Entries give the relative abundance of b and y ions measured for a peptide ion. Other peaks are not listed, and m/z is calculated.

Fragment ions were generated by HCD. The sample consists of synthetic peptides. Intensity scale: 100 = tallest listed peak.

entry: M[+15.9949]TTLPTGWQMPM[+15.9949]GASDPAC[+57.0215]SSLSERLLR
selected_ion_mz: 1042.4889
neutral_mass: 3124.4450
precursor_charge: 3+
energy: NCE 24
msms:
  175.1190: 8  # y(1)
  249.0903: 77  # b(2)
  350.1380: 41  # b(3)
  387.2350: 4  # y(6)²⁺
  463.2221: 49  # b(4)
  610.8244: 4  # y(10)²⁺
  661.3225: 4  # b(6)
  694.8694: 42  # y(12)²⁺
  718.3440: 4  # b(7)
  795.8989: 5  # y(14)²⁺
  859.9282: 4  # y(16)²⁺
  904.4233: 6  # b(8)
  981.9722: 46  # y(18)²⁺
  1032.4819: 6  # b(9)
  1047.4924: 15  # y(19)²⁺
  1111.5217: 13  # y(20)²⁺
  1163.5223: 8  # b(10)
  1204.5614: 7  # y(21)²⁺
  1233.0721: 14  # y(22)²⁺
  1332.1223: 100  # y(24)²⁺
  1388.7314: 21  # y(12)

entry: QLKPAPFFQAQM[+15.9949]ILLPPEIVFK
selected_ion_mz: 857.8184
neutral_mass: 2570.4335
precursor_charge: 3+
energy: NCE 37
msms:
  147.1128: 10  # y(1)
  197.1284: 8  # y(3)²⁺
  242.1499: 8  # b(2)
  294.1812: 13  # y(2)
  393.2496: 7  # y(3)
  415.2445: 3  # y(7)²⁺
  465.2658: 3  # b(8)²⁺
  506.3337: 7  # y(4)
  529.2951: 4  # b(9)²⁺
  538.3348: 5  # b(5)
  564.8137: 5  # b(10)²⁺
  732.4291: 13  # y(6)
  782.4559: 6  # b(7)
  829.4818: 100  # y(7)
  929.5244: 6  # b(8)
  942.5659: 11  # y(8)
  1055.6499: 8  # y(9)
  1128.6200: 3  # b(10)
  1168.7340: 3  # y(10)
  1256.6786: 3  # b(11)

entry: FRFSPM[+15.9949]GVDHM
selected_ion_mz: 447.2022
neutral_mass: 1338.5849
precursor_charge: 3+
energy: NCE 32
msms:
  150.0583: 21  # y(1)
  251.1099: 4  # y(4)²⁺
  269.6423: 4  # b(4)²⁺
  287.1172: 23  # y(2)
  304.1768: 25  # b(2)
  318.1686: 17  # b(5)²⁺
  401.6648: 6  # y(7)²⁺
  402.1442: 17  # y(3)
  420.1971: 4  # b(7)²⁺
  451.2452: 6  # b(3)
  538.2772: 100  # b(4)
  558.2341: 39  # y(5)
  705.2695: 5  # y(6)